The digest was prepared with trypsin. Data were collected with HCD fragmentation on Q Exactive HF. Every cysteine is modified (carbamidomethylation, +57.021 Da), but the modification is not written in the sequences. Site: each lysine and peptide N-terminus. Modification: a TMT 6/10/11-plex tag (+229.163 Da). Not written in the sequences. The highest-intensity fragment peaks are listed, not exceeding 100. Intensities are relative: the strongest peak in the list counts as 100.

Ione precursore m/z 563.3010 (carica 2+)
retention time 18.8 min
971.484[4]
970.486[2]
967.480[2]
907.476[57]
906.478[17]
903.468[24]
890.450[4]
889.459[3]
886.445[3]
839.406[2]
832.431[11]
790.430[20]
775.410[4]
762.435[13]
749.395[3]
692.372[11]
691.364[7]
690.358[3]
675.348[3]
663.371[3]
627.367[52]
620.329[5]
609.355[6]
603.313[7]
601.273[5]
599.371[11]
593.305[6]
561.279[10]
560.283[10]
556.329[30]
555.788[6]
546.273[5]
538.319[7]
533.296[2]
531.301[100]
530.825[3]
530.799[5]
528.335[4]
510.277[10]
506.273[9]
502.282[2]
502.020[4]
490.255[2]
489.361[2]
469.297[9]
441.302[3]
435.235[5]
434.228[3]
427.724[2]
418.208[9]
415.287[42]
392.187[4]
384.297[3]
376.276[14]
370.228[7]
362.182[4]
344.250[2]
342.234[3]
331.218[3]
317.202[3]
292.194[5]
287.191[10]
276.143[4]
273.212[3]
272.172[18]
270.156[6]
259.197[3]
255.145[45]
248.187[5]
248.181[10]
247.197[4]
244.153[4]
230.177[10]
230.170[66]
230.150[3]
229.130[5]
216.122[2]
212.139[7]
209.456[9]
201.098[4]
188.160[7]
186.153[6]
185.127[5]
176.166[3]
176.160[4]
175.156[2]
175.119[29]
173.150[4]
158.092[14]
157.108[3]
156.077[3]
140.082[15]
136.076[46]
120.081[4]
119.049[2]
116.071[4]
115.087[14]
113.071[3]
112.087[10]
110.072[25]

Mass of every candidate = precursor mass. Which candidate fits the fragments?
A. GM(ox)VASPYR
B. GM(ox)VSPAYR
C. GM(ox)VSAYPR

C. Count the b and y ions that match: 9 for A, 9 for B and 12 for C.

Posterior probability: 99%
Interpreted peaks: {"imm(R-NH3)": 112.087, "imm(Y)": 136.076, "y1-H2O": 157.108, "y1-NH3": 158.092, "y1": 175.119, "whole tag": 230.170, "y2-NH3": 255.145, "a1": 259.197, "y2": 272.172, "b1": 287.191, "b2-CH4SO": 370.228, "y3-NH3": 418.208, "b2": 434.228, "y3": 435.235, "b3-CH4SO": 469.297, "y4": 506.273, "parent-CH4SO²⁺": 531.301, "b3": 533.296, "b4-CH4SO": 556.329, "y5": 593.305, "b4": 620.329, "b5-CH4SO": 627.367, "a5": 663.371, "y6-NH3": 675.348, "b5": 691.364, "y6": 692.372, "y7-CH4SO": 775.410, "b6-CH4SO": 790.430, "y7": 839.406}